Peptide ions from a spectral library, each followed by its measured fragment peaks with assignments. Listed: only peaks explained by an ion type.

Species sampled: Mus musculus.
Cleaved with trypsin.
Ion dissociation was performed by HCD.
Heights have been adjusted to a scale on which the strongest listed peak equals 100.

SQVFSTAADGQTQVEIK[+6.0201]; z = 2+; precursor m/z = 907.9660
- 101.071(5%) imm Q
- 120.081(10%) imm F
- 136.106(4%) y1-NH3
- 153.133(9%) y1
- 198.088(3%) b2-H2O
- 199.071(4%) b2-NH3
- 200.139(3%) internal QV-CO
- 216.098(100%) b2
- 219.149(4%) internal VF-CO
- 228.134(5%) internal QV
- 229.118(2%) internal VE
- 230.114(5%) internal QT
- 247.145(3%) internal VF
- 266.216(3%) y2
- 297.157(3%) b3-H2O
- 315.166(34%) b3
- 329.181(2%) internal TQV
- 357.175(4%) internal QVE
- 377.249(5%) y3-H2O
- 494.330(3%) y4
- 723.431(4%) y6
- 1094.571(5%) y10
- 1165.617(6%) y11
Confidence: 0.99

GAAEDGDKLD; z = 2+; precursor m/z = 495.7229
- 101.071(64%) a2
- 102.055(23%) imm E
- 129.066(100%) b2
- 134.045(22%) y1
- 200.103(43%) b3
- 247.129(6%) y2
- 288.083(7%) internal DGD
- 301.151(12%) internal GDK
- 316.113(8%) internal AED
- 375.224(20%) y3
- 414.235(22%) internal GDKL
- 416.178(14%) internal DGDK
- 490.251(5%) y4
- 529.262(32%) y5-H2O
- 547.272(21%) y5
- 644.289(5%) y6-H2O
- 662.299(31%) y6
- 773.331(14%) y7-H2O
- 791.342(10%) y7
- 862.380(7%) y8
Confidence: 0.99

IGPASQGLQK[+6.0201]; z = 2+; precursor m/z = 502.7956
- 101.071(40%) imm Q
- 135.122(39%) y1-H2O
- 136.106(22%) y1-NH3
- 143.118(74%) a2
- 153.133(44%) y1
- 171.113(40%) b2
- 226.118(16%) internal GPA
- 256.129(11%) internal PAS
- 263.181(16%) y2-H2O
- 264.165(18%) y2-NH3
- 273.119(10%) internal SQG
- 281.191(22%) y2
- 299.171(9%) internal QGL
- 386.204(10%) internal SQGL
- 394.276(9%) y3
- 408.737(12%) y8-H2O(2+)
- 417.742(78%) y8(2+)
- 451.297(40%) y4
- 562.329(12%) y5-NH3
- 579.354(8%) y5
- 649.362(8%) y6-NH3
- 666.388(100%) y6
- 737.425(92%) y7
- 834.480(25%) y8
- 891.500(54%) y9
Confidence: 0.99